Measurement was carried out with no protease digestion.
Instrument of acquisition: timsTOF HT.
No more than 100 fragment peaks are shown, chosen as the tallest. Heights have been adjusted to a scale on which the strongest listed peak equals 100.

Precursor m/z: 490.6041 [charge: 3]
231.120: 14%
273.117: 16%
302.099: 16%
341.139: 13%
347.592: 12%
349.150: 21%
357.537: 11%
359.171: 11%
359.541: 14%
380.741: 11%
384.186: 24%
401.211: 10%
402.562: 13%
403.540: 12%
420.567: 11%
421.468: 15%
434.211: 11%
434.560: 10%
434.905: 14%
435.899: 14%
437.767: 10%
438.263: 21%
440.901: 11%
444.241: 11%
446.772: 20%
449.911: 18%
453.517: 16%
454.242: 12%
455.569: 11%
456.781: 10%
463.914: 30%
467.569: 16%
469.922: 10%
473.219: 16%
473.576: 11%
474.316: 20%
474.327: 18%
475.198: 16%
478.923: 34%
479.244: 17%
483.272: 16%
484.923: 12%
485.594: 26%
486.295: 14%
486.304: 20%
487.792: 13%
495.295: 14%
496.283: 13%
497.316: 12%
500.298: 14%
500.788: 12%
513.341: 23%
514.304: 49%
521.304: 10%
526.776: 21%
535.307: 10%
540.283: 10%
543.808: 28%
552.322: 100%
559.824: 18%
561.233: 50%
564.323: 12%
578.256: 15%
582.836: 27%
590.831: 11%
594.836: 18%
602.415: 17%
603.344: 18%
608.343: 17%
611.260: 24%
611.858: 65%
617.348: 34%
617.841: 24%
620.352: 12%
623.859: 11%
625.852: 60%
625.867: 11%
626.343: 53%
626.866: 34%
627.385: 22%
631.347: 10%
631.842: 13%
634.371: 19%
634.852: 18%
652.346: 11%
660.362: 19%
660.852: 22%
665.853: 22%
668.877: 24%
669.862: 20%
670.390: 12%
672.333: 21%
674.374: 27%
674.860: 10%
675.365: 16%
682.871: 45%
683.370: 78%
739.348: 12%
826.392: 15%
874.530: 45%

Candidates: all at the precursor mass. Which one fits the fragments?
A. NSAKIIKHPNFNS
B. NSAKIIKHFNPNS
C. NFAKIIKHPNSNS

The peptide is NSAKIIKHPNFNS (A). Tally of matched b and y ions: 11 for A, 9 for B and 2 for C.

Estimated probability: 99%
Fragment ions: 552.322 (b10++), 625.852 (b11++), 626.343 (y11-NH3++), 561.233 (y5-NH3), 514.304 (b5), 874.530 (b8-H2O), 682.871 (b12++), 617.348 (b11-NH3++), 543.808 (b10-NH3++), 674.374 (b12-NH3++), 384.186 (b4-NH3), 627.385 (b6), 349.150 (y3-H2O), 438.263 (b8-NH3++), 526.776 (y9-NH3++), 446.772 (b8++), 669.862 (y12-NH3++), 486.304 (a5), 634.852 (y11++), 273.117 (b3), 578.256 (y5), 826.392 (y7-NH3), 495.295 (b9++), 486.295 (b9-H2O++), 496.283 (b5-H2O), 484.923 (parent-NH3+++), 590.831 (y10-NH3++), 359.171 (int PNF), 437.767 (b8-H2O++), 401.211 (b4)